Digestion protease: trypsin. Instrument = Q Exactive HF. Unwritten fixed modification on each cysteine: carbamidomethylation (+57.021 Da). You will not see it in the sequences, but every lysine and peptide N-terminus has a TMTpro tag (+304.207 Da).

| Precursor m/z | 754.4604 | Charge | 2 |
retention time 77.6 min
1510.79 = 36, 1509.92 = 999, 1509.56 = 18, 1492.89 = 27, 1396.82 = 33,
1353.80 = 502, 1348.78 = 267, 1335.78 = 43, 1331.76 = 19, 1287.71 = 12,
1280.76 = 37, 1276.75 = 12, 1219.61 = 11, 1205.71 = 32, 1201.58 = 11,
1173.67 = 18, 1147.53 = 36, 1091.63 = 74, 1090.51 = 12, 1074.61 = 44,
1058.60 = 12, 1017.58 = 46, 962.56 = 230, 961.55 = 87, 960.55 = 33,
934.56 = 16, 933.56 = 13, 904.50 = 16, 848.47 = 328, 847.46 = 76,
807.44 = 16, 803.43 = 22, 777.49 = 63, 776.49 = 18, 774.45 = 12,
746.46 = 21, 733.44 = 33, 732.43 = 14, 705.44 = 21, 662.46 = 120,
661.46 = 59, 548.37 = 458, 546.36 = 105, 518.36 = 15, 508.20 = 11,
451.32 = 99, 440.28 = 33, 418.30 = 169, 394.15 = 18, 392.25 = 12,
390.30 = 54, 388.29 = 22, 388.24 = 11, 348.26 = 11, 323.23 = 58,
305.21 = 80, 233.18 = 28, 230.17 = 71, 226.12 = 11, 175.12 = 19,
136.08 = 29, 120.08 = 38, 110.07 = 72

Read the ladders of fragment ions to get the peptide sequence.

The precursor is at m/z 754.4604, its charge is 2+, and its neutral mass is 1506.906 Da.

y series | from C-terminus | start H2O + H+ (19.018):
y1 451.32: +432.30 = K(+304.21)
y2 548.37: +97.05 = P
y3 661.46: +113.09 = L/I
y4 776.49: +115.03 = D
y5 962.56: +186.07 = W
From the last y ion to the intact peptide (MH+): 545.35 = possibly L/I + Q, after taking off the terminal +304.21

b ladder (N-terminus first), start = proton (1.007):
b1 418.30: +417.29 = L/I with the terminal +304.21
b2 546.36: +128.06 = Q
b3 732.43: +186.07 = W
b4 847.46: +115.03 = D
b5 960.55: +113.09 = L/I
Mass difference, last b ion to MH+ minus H2O: 529.35 = possibly K(+304.21) + P

The match is LQWDLPK (calculated mass 1506.906 Da). The ladders do not distinguish L from I.

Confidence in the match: 99%
Peak annotations: 305.21 is cleaved tag; 390.30 is a1; 418.30 is b1; 451.32 is y1; 518.36 is a2; 546.36 is b2; 548.37 is y2; 661.46 is y3; 732.43 is b3; 776.49 is y4; 847.46 is b4; 960.55 is b5; 962.56 is y5